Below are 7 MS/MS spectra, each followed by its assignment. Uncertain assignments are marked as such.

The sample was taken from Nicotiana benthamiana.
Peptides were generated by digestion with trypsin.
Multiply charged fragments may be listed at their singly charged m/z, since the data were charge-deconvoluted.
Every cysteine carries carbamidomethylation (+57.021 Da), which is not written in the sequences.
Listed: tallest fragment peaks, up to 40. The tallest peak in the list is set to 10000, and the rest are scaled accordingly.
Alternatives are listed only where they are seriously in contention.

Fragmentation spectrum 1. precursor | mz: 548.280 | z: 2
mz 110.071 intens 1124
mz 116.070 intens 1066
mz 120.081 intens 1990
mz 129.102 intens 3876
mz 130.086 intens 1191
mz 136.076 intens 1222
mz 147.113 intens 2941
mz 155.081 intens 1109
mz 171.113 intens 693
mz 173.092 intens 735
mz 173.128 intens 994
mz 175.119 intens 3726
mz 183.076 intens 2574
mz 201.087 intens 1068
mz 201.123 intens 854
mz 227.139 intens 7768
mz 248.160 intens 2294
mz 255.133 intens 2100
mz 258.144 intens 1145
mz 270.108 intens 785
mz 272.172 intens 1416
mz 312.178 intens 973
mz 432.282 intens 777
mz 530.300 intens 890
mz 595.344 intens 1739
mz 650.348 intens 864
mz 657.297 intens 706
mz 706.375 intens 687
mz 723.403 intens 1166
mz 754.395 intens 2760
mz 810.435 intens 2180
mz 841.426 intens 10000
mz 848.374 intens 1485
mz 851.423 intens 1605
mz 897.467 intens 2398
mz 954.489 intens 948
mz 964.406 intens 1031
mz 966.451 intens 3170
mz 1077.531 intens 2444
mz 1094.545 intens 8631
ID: [Delta:H(2)C(2)]-DLSSNQLHR
P(correct): 80%
Measured neutral mass: 1094.545 Da
Ion assignments: H immonium 110.071; y1 175.119; a2 227.139; b2 255.133; y2 312.178; y6 754.395; y7 841.426

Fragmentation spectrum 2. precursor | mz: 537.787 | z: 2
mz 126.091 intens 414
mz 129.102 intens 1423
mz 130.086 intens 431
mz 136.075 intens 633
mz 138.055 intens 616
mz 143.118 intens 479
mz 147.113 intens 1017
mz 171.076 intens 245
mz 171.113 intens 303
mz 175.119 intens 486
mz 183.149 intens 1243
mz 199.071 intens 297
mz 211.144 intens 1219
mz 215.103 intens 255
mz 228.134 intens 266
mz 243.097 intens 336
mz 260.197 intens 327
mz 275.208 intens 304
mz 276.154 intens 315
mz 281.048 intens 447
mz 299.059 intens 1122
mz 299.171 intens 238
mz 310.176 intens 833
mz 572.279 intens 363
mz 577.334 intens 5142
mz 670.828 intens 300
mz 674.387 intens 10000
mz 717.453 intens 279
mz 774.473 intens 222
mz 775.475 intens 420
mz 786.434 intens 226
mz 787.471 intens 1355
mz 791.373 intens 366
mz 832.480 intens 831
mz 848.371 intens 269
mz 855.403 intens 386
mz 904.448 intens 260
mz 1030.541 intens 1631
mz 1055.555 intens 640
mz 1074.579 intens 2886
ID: [Delta:H(2)C(2)]-TDDSELIKK
P(correct): 40%
Measured neutral mass: 1073.559 Da
Ion assignments: y1-H2O 129.102; y1-NH3 130.086; y1 147.113; a2 215.103; b2 243.097; y2 275.208; y6 717.453; y7 832.480

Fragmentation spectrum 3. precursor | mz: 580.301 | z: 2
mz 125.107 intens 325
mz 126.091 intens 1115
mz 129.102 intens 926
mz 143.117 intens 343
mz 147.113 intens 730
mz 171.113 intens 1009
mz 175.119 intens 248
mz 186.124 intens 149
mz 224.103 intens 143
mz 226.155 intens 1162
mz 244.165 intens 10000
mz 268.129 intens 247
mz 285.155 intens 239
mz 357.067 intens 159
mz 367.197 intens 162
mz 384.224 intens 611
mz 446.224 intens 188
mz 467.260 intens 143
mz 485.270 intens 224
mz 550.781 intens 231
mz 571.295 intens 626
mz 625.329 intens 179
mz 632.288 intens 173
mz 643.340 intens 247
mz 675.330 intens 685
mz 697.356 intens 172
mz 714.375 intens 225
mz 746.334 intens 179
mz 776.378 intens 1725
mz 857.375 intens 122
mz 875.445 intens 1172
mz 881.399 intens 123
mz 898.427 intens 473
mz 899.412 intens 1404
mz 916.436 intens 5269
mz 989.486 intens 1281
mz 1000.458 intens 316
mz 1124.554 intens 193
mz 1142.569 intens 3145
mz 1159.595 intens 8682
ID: [Delta:H(2)C(2)]-VM[Oxidation]VIPDCKR
P(correct): 25%
Measured neutral mass: 1158.587 Da
Ion assignments: b1 126.091; y1 175.119; y3-NH3 446.224; b4-H2O 467.260; b4 485.270; precursor-H2O 2+ 571.295; y5 675.330; b6 697.356; b7 857.375; precursor 1159.595

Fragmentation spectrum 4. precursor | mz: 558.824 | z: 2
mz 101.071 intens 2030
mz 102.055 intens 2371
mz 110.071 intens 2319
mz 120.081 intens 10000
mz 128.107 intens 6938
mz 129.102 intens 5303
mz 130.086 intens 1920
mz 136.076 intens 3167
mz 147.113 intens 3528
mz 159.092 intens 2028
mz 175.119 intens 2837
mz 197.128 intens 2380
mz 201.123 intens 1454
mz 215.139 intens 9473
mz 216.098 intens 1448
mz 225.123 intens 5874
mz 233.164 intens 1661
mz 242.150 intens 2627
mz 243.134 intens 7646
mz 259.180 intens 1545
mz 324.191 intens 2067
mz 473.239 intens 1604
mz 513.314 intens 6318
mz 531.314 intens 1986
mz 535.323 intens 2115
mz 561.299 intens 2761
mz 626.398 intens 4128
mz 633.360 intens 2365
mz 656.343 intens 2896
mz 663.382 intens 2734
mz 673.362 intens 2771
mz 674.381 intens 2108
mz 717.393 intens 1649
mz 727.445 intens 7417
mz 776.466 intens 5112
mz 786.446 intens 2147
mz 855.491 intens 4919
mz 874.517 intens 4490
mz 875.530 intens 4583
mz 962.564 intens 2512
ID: [Acetyl]-SLFTIGALPR
P(correct): 85%
Chemical formula: C52H85N13O14; Matched intensity: 45%; Bond coverage: 5 of 9; Measured neutral mass: 1115.633 Da; Order taken from the database: S1-L2, G6-P9
Ion assignments: a1 102.055; F immonium 120.081; y1 175.119; a2 215.139; b2-H2O 225.123; int(IGA) 242.150; b2 243.134; b4-H2O 473.239; y5 513.314; y6 626.398; y7 727.445; y8 874.517

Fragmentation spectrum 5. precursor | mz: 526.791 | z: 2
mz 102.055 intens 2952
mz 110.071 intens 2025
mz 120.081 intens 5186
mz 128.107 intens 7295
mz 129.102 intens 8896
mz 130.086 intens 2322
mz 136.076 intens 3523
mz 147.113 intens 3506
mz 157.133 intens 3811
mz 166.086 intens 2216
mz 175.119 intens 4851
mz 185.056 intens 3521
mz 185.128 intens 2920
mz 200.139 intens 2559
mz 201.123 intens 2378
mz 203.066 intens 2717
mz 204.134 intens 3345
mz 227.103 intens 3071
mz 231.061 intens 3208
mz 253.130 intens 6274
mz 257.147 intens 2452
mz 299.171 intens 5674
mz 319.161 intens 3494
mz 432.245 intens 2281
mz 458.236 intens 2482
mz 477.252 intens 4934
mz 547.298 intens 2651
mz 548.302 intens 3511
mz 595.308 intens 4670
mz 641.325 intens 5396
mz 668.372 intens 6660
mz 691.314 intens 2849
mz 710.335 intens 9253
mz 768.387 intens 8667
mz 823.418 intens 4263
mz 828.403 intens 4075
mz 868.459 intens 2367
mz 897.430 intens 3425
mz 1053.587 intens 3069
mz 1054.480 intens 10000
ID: LANLLTSSPH
P(correct): 60%
Measured neutral mass: 1051.567 Da
Ion assignments: H immonium 110.071; a2 157.133; b2 185.128; y2 253.130; b3 299.171; y6 641.325; y8 868.459

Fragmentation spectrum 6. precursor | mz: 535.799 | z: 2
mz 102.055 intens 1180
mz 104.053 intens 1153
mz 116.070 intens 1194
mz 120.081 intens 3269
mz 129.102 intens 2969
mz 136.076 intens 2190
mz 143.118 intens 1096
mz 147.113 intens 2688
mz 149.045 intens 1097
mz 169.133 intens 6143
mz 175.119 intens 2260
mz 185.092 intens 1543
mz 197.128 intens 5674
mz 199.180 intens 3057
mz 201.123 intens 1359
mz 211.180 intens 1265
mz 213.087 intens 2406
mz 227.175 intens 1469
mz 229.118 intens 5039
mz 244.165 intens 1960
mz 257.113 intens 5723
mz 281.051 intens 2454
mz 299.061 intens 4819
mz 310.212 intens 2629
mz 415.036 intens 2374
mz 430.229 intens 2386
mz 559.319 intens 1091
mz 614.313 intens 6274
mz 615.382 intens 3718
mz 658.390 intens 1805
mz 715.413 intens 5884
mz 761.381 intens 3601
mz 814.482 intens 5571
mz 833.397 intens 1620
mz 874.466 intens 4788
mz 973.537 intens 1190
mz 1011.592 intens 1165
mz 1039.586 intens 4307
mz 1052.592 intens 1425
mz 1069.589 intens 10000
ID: [Delta:H(2)C(2)]-TEVGPVFAPK
P(correct): 35%
Measured neutral mass: 1069.583 Da
Ion assignments: E immonium 102.055; F immonium 120.081; y1-H2O 129.102; y1 147.113; a2 229.118; y2 244.165; b2 257.113; y6 658.390; y7 715.413; y8 814.482

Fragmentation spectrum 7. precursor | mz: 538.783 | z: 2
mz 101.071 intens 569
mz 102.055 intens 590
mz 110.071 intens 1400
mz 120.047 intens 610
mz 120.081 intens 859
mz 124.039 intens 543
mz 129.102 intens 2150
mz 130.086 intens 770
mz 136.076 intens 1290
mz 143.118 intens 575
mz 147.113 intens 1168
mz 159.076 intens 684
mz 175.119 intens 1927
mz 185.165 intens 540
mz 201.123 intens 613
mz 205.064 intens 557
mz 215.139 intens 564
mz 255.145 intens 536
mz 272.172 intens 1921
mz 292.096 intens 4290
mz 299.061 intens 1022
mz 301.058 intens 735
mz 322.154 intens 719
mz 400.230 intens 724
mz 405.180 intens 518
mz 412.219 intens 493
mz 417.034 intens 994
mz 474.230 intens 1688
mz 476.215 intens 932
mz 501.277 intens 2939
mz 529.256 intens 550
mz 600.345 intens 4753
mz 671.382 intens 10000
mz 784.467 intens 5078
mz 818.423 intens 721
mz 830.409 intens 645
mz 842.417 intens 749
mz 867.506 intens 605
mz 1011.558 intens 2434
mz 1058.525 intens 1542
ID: SGM[Oxidation]IAVTQPR isolated at M+1
P(correct): 99%
Chemical formula: C44H78N14O15S; Matched intensity: 61%; Bond coverage: 7 of 9; Measured neutral mass: 1075.551 Da (M+1 peak); Order taken from the database: S1-M3
Ion assignments: Q immonium 101.071; y1 175.119; int(VT) 201.123; int(GM[Oxidation]) 205.064; y2-NH3 255.145; y2 272.172; b3 292.096; y3 400.230; b4 405.180; b5-CH4SO 412.219; b5 476.215; y4 501.277; y5 600.345; y6 671.382; y7 784.467; y8-CH4SO 867.506